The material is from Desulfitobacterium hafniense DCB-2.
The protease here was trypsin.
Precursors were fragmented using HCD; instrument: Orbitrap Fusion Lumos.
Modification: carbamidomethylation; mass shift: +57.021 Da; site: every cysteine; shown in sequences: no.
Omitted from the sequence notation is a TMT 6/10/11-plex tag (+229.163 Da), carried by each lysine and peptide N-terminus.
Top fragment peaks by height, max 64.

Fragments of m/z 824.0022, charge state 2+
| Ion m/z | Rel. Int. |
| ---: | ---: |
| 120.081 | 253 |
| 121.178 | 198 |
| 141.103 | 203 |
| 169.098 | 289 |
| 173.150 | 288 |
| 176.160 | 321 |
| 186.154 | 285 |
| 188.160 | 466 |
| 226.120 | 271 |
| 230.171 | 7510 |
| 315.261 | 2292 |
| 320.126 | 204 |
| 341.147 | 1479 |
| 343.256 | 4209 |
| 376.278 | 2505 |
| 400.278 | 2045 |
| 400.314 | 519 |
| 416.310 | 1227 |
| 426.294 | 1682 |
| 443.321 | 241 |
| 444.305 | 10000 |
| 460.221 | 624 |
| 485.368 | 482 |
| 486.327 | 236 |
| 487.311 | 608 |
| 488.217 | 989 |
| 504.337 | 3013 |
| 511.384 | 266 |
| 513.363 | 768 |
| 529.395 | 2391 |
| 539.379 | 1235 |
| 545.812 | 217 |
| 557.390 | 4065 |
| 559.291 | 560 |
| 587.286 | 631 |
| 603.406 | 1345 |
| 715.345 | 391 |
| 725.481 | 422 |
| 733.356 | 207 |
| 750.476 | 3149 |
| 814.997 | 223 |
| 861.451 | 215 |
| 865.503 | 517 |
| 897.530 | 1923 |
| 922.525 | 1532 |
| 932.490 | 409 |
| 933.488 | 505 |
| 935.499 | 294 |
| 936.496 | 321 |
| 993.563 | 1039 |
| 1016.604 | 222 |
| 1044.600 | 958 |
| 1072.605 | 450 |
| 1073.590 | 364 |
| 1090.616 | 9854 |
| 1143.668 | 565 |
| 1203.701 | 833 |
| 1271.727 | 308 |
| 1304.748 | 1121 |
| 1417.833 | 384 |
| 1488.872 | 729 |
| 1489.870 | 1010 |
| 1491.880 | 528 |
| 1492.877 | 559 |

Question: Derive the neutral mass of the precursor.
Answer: Taking the proton mass 1.00728 off the m/z and then multiplying by 2 gives 1645.990 Da.

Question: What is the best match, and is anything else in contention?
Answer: LTIPAGDFVQK, 99%

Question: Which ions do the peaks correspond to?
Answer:
| m/z | ion |
|---|---|
| 120.081 | imm. F |
| 141.103 | internal PA-CO |
| 169.098 | internal PA |
| 226.120 | internal PAG |
| 230.171 | tag ion |
| 315.261 | a1 |
| 320.126 | internal GDF |
| 341.147 | internal PAGD |
| 343.256 | b1 |
| 376.278 | y1 |
| 416.310 | a2 |
| 426.294 | b2-H2O |
| 444.305 | b2 |
| 486.327 | y2-H2O |
| 487.311 | y2-NH3 |
| 488.217 | internal PAGDF |
| 504.337 | y2 |
| 529.395 | a3 |
| 539.379 | b3-H2O |
| 545.812 | y8 2+ |
| 557.390 | b3 |
| 587.286 | internal PAGDFV |
| 603.406 | y3 |
| 725.481 | b5 |
| 750.476 | y4 |
| 814.997 | precursor-H2O 2+ |
| 865.503 | y5 |
| 897.530 | b7 |
| 922.525 | y6 |
| 993.563 | y7 |
| 1016.604 | a8 |
| 1044.600 | b8 |
| 1072.605 | y8-H2O |
| 1073.590 | y8-NH3 |
| 1090.616 | y8 |
| 1143.668 | b9 |
| 1203.701 | y9 |
| 1271.727 | b10 |
| 1304.748 | y10 |

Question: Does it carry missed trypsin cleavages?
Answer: None were missed.

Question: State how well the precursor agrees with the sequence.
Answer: Calculation gives m/z 823.9977, hence an error of +5.4 ppm.

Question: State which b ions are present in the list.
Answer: b1, b2, b3, b5, b7, b8, b9 and b10.